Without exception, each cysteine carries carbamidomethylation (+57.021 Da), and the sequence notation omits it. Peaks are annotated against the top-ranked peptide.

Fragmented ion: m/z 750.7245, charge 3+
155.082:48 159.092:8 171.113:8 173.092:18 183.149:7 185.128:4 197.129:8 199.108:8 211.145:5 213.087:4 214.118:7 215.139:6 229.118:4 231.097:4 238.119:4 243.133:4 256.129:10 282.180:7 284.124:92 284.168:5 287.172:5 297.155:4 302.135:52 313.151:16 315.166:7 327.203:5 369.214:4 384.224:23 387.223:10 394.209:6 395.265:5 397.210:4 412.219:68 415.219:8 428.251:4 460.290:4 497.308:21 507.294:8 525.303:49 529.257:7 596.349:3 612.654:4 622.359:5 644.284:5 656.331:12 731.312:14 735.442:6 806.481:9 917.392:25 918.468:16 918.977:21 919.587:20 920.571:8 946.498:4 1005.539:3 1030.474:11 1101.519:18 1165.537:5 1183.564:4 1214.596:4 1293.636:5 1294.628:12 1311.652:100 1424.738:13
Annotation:
284.168  y2
529.257  y4
644.284  y5
731.312  y6
917.392  y7
1030.474  y8
1101.519  y9
1214.596  y10
1311.652  y11
656.331  y11^2
1424.738  y12
918.468  y17^2
173.092  b2
302.135  b3
415.219  b4
1293.636  y11-18
1294.628  y11-17
155.082  b2-18
284.124  b3-18
397.210  b4-18
387.223  a4
171.113  int PT-28
183.149  int IP-28
185.128  int IA
199.108  int PT
211.145  int IP
213.087  int TE-18
214.118  int GGV
215.139  int EI-28
231.097  int TE
238.119  int PTG-18
243.133  int EI
256.129  int PTG
282.180  int PIA
313.151  int PTGG
315.166  int TGGV
327.203  int GGVI
369.214  int IPTG
395.265  int IPIA
412.219  int PTGGV
525.303  int PTGGVI
159.092  imm. W
918.977  y17^2+i
Proposed sequence: ATEIPTGGVIPIAIWSDMNHK, near certain, 99%
Calculated monoisotopic mass: 2249.1514 Da | Error: +0.1 ppm | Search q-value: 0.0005 | Measured neutral mass: 2249.152 Da | Order not fixed by the main ion series: A1-T2, P5-V9, M18-N19, H20-K21

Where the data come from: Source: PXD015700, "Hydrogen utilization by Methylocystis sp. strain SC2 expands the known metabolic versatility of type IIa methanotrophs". The specimen is from Methylocystis hydrogenophila. Conditions of this sample: strain: SC2; material: cells. The peptides come from proteins digested with trypsin. The instrument in this experiment was Q Exactive.